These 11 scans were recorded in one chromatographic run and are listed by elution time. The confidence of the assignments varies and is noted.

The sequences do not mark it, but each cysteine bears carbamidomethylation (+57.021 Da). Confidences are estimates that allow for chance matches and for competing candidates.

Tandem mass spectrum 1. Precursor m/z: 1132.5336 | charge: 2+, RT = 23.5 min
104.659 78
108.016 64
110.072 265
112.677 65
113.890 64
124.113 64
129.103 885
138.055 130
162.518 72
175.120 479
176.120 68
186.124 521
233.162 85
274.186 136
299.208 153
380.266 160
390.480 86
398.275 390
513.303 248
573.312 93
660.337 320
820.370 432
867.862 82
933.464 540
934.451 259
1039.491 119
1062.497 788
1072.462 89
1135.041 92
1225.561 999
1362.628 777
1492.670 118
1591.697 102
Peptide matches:
  IGKVDCTQHYELCSGNQVR - 0.99
Marked peaks:
imm(H): 110.072
y1+: 175.120
int GK: 186.124
y2+: 274.186
b3+: 299.208
b4-H2O+: 380.266
b4+: 398.275
b5+: 513.303
y5+: 573.312
y6+: 660.337
y7+: 820.370
y14-NH3++: 867.862
y8+: 933.464
b9+: 1039.491
y9+: 1062.497
y10+: 1225.561
y11+: 1362.628
y13+: 1591.697

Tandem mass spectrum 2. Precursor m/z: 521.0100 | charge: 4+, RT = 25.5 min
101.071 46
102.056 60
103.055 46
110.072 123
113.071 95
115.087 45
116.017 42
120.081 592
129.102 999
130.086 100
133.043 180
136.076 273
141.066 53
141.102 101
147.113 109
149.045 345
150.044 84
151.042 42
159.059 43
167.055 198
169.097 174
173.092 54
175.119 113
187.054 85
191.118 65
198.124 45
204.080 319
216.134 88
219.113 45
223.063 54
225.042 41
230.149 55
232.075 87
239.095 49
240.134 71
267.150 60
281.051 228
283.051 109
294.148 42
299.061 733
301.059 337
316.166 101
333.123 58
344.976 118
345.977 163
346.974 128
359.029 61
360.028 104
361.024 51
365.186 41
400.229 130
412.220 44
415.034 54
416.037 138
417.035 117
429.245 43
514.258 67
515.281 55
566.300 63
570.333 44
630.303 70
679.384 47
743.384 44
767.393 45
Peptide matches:
  CATSKPAFFAEKLHQAM[+15.9949]K - 0.90
Marked peaks:
imm(Q): 101.071
imm(E): 102.056
imm(H): 110.072
imm(F): 120.081
y1-H2O+: 129.102
y1-NH3+: 130.086
a1+: 133.043
y1+: 147.113
a2+: 204.080
y2-CH4SO+: 230.149
b2+: 232.075
y2+: 294.148
int PAF: 316.166
b3+: 333.123
y3+: 365.186
y4-CH4SO+: 429.245
y5-CH4SO+: 566.300
y5+: 630.303
y6-CH4SO+: 679.384
y6+: 743.384
y13++: 767.393

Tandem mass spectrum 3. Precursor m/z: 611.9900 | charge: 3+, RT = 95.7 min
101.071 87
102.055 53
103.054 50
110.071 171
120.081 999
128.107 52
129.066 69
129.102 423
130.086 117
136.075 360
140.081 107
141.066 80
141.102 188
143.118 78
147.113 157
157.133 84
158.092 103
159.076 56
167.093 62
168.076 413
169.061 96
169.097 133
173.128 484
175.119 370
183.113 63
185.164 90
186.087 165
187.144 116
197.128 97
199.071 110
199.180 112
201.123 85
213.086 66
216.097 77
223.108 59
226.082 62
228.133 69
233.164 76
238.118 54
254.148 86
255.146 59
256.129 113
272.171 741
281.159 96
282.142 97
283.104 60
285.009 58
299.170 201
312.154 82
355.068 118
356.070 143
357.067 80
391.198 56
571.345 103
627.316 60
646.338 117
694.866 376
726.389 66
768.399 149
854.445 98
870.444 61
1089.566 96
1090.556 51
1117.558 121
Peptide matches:
  QGIFPASYVQVSREPR - 0.90
Marked peaks:
a1+: 101.071
imm(E): 102.055
imm(F): 120.081
imm(Y): 136.075
int AS-H2O: 141.066
int PA-CO: 141.102
a2+: 158.092
int AS: 159.076
b2-H2O+: 168.076
b2-NH3+: 169.061
int PA: 169.097
y1+: 175.119
b2+: 186.087
int VQ: 228.133
int PAS-H2O: 238.118
y2-NH3+: 255.146
int PAS: 256.129
y2+: 272.171
b3-H2O+: 281.159
b3-NH3+: 282.142
b3+: 299.170
int YVQ: 391.198
y5-NH3+: 627.316
y11++: 646.338
y12++: 694.866
y6-NH3+: 726.389
y13++: 768.399
y7-NH3+: 854.445

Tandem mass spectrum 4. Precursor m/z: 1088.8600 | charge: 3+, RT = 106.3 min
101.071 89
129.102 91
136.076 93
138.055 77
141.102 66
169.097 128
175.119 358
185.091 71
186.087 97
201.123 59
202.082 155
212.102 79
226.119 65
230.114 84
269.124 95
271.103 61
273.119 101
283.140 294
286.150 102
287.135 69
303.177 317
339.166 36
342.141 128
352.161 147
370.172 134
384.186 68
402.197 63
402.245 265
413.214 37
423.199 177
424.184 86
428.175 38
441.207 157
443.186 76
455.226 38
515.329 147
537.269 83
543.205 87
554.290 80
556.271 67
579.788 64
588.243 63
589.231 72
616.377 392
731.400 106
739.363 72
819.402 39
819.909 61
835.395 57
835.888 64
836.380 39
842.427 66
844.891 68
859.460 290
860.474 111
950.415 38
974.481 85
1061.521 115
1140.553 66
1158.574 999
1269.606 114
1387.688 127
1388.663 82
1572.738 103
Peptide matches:
  ISNSATYSGSVAPAN[+0.9840]SALGQTQPSDQDTLVQR - 0.65
  ISNSATYSGSVAPANSALGQTQPSDQDTLVQR selected as M+1 - 0.15
  ISNSATYSGSVAPANSALGQ[+0.9840]TQPSDQDTLVQR - 0.05
  something unlisted - 0.15
Marked peaks under the best match:
imm(Q): 101.071
imm(Y): 136.076
int AP-CO: 141.102
int AP: 169.097
y1+: 175.119
int PS: 185.091
int GQ: 186.087
b2+: 201.123
int SN: 202.082
int QT-H2O: 212.102
int QP: 226.119
int QT: 230.114
int GQT-H2O: 269.124
int NSA: 273.119
y2-NH3+: 286.150
int GQT: 287.135
y2+: 303.177
b4-H2O+: 384.186
b4+: 402.197
y3+: 402.245
int QPSD: 428.175
b5-H2O+: 455.226
y4+: 515.329
int PSDQD: 543.205
b6-H2O+: 556.271
y10++: 579.788
y5+: 616.377
y6+: 731.400
y7-NH3+: 842.427
y7+: 859.460
b10-H2O+: 950.415
y8+: 974.481
y9+: 1061.521
y10-H2O+: 1140.553
y10+: 1158.574
y11-NH3+: 1269.606
y12+: 1387.688

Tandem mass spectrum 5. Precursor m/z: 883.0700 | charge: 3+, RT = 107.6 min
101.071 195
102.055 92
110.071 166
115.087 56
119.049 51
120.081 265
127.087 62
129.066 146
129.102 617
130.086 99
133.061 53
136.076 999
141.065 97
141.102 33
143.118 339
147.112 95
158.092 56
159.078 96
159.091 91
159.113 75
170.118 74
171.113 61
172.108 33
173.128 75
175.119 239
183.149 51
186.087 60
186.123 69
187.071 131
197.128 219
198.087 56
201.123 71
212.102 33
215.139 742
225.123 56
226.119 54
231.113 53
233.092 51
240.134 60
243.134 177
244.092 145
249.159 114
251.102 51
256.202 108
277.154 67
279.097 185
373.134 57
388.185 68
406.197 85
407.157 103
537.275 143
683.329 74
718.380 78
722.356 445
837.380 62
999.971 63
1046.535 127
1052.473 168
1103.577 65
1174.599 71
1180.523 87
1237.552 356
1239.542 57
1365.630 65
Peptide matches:
  EIYDQ[+0.9840]FGEEGLKGGAGGTDGQGGTFR - 0.70
  EIYDQFGEEGLKGGAGGTDGQGGTFR selected as M+1 - 0.20
Deamidation and a 13C precursor both add about 1 Da.
Marked peaks under the best match:
imm(Q): 101.071
a1+: 102.055
imm(F): 120.081
int GA: 129.066
imm(Y): 136.076
int GL-CO: 143.118
y1-NH3+: 158.092
int GL: 171.113
y1+: 175.119
int GQ: 186.087
int KG: 186.123
int GE: 187.071
a2+: 215.139
b2-H2O+: 225.123
b2+: 243.134
int IY-CO: 249.159
int YD-CO: 251.102
int IY: 277.154
int YD: 279.097
int GEEG: 373.134
b3-H2O+: 388.185
b3+: 406.197
y5+: 537.275
y15++: 683.329
y7+: 722.356
y8+: 837.380
y11+: 1052.473
y13+: 1180.523
y14+: 1237.552
y15+: 1365.630

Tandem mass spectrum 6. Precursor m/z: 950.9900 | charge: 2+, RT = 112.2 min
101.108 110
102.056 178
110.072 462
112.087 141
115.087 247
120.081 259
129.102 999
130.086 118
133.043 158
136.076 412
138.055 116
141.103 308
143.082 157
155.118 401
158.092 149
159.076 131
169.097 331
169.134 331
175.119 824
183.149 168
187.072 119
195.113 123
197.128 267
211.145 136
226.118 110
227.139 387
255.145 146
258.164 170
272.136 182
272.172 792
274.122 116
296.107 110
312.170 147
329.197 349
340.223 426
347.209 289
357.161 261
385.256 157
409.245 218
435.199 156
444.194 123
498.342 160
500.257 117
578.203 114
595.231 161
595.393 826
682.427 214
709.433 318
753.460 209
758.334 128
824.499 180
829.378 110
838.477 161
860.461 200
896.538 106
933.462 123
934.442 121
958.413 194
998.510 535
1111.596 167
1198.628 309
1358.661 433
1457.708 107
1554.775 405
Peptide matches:
  KFAPVCSICENPIIPR - 0.99
Marked peaks:
a1+: 101.108
imm(E): 102.056
imm(R-NH3): 112.087
imm(F): 120.081
imm(C(cam)): 133.043
int AP-CO: 141.103
y1-NH3+: 158.092
int AP: 169.097
int PV-CO: 169.134
y1+: 175.119
int PI-CO: 183.149
int PV: 197.128
int PI: 211.145
y2-NH3+: 255.145
b2-H2O+: 258.164
y2+: 272.172
int IC: 274.122
b3-H2O+: 329.197
b3+: 347.209
int PVC: 357.161
y3+: 385.256
int PVCS: 444.194
y4+: 498.342
y5+: 595.393
y6+: 709.433
y7+: 838.477
y8+: 998.510
y9+: 1111.596
y10+: 1198.628
y11+: 1358.661
y13+: 1554.775

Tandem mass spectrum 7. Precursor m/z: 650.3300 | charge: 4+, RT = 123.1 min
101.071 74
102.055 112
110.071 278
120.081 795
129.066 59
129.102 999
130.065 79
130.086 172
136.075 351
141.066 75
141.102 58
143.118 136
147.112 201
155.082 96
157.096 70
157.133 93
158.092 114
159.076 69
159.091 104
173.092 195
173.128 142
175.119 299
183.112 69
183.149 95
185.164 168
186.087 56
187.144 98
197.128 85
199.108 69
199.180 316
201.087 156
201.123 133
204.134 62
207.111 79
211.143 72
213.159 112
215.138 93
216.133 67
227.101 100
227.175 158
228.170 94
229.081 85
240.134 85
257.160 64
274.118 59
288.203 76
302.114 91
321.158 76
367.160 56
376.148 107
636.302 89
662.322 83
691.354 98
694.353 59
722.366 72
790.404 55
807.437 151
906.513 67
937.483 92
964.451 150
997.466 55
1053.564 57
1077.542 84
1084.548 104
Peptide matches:
  ILAEADGLSTNHWLIGTDKCVER - 0.60
  something unlisted - 0.40
Marked peaks:
imm(E): 102.055
imm(H): 110.071
y1-NH3+: 158.092
imm(W): 159.091
y1+: 175.119
a2+: 199.180
b2+: 227.175
y5+: 691.354
y8+: 964.451
y9+: 1077.542

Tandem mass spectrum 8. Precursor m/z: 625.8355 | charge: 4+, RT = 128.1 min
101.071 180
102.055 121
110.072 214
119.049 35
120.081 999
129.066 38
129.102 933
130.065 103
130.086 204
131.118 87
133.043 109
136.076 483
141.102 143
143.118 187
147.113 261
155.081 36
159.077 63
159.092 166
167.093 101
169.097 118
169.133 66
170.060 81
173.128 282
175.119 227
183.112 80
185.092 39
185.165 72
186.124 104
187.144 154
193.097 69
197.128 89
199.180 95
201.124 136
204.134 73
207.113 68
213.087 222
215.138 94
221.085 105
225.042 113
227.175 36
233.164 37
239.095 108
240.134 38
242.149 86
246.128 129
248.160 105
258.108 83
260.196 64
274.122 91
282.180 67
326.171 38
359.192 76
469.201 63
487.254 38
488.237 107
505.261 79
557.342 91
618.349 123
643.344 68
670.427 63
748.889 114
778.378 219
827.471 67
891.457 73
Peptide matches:
  KKGLDWVKEEAPDILCLQETK - 0.90
Marked peaks:
imm(Q): 101.071
imm(E): 102.055
b2++: 129.102
y1-NH3+: 130.086
imm(C(cam)): 133.043
y1+: 147.113
imm(W): 159.092
y2+: 248.160
int PDI: 326.171
y3-H2O+: 359.192
y4-H2O+: 487.254
y4-NH3+: 488.237
y4+: 505.261
y5+: 618.349
b13++: 748.889
y6+: 778.378
b7+: 827.471
y7+: 891.457

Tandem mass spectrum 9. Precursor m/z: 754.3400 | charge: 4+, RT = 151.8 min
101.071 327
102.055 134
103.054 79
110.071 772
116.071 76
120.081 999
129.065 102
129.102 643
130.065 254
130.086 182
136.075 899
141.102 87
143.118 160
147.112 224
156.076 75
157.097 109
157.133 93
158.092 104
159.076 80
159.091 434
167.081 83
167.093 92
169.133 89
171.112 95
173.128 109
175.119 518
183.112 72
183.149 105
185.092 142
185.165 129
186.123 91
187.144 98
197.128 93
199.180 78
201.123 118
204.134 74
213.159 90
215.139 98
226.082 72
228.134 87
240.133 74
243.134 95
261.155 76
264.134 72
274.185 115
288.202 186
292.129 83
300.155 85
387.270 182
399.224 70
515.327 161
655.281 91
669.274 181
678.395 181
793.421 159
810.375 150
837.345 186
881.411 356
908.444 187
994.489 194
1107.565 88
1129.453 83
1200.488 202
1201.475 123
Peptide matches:
  SREYWDYEAHVPSWGN[+0.9840]QDDYQLVR - 0.50
  SREYWDYEAHVPSWGNQ[+0.9840]DDYQLVR - 0.35
  something unlisted - 0.15
The site of the modification is ambiguous.
Marked peaks under the best match:
imm(Q): 101.071
imm(E): 102.055
imm(H): 110.071
imm(Y): 136.075
y1-NH3+: 158.092
imm(W): 159.091
y1+: 175.119
y2+: 274.185
y3+: 387.270
y4+: 515.327
b10++: 669.274
y5+: 678.395
y6+: 793.421
b6+: 837.345
y7+: 908.444
b8+: 1129.453
b9+: 1200.488

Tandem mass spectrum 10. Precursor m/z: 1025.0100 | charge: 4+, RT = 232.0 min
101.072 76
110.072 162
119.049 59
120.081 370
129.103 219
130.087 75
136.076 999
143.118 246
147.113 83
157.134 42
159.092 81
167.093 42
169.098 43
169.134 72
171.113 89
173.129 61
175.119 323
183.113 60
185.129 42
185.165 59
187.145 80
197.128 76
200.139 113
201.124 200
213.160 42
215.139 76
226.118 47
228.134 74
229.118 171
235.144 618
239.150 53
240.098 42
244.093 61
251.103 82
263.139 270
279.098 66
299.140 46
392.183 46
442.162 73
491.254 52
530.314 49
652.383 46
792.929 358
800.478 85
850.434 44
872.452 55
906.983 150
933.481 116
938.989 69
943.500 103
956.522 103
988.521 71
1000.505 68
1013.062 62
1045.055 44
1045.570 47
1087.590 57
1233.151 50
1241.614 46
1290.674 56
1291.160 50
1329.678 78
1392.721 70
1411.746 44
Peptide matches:
  YVIDYYDGGEVNKDYQFTILDVRPALDSLSAVWDR selected as M+1 - 0.90
Marked peaks:
imm(Q): 101.072
imm(F): 120.081
imm(Y): 136.076
int AV-CO: 143.118
int AL-CO: 157.134
imm(W): 159.092
int PA: 169.098
int AV: 171.113
int SL-CO: 173.129
y1+: 175.119
int SL-H2O: 183.113
int AL: 185.129
int VI-CO: 185.165
int TI-CO: 187.145
int TI-H2O: 197.128
int SL: 201.124
int VI: 213.160
int TI: 215.139
int ID: 229.118
a2+: 235.144
int GGE: 244.093
int DY-CO: 251.103
b2+: 263.139
int DY: 279.098
int IDY: 392.183
int DYY: 442.162
b4+: 491.254
y14++: 792.929
y15++: 850.434
y16++: 906.983
y8+: 933.481
y19++: 1087.590
y21++: 1233.151
y22++: 1290.674
y12+: 1329.678
y24++: 1411.746

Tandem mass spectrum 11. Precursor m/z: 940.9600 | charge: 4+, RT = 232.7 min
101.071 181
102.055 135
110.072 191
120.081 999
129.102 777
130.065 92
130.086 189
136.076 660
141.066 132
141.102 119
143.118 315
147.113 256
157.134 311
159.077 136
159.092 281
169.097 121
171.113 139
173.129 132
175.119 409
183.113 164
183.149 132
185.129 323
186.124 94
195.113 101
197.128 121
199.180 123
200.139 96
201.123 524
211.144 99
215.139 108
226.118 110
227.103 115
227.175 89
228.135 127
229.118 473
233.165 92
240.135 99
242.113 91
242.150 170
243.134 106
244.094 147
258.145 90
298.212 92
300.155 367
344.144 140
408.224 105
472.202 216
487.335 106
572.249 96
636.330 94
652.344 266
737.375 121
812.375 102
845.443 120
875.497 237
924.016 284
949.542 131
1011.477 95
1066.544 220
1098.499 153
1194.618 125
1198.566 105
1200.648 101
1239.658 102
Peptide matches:
  DIDKAITISSALQAGTVWVN[+0.9840]CYGVVSAQCPFGGFK - 0.25
  DIDKAITISSALQ[+0.9840]AGTVWVNCYGVVSAQCPFGGFK - 0.25
  DIDKAITISSALQAGTVWVNCYGVVSAQCPFGGFK selected as M+1 - 0.05
  something unlisted - 0.45
Marked peaks under the best match:
imm(Q): 101.071
imm(F): 120.081
y1-H2O+: 129.102
y1-NH3+: 130.086
imm(Y): 136.076
y1+: 147.113
imm(W): 159.092
a2+: 201.123
b2+: 229.118
int GTV-H2O: 240.135
int GTV: 258.145
b3+: 344.144
y4+: 408.224
y6+: 652.344
y7+: 812.375
y9+: 1011.477
y10+: 1098.499

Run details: The sample comes from Homo sapiens. Recorded for this sample: strain: HUVEC (primary human umbilical vein endothelial cells); material: endothelial cells; extract: cytoplasmic protein fraction; treatment: untreated control; method: Q Exactive, data-dependent acquisition, label-free. Enzymatic digestion was performed using trypsin. Frag. method: HCD.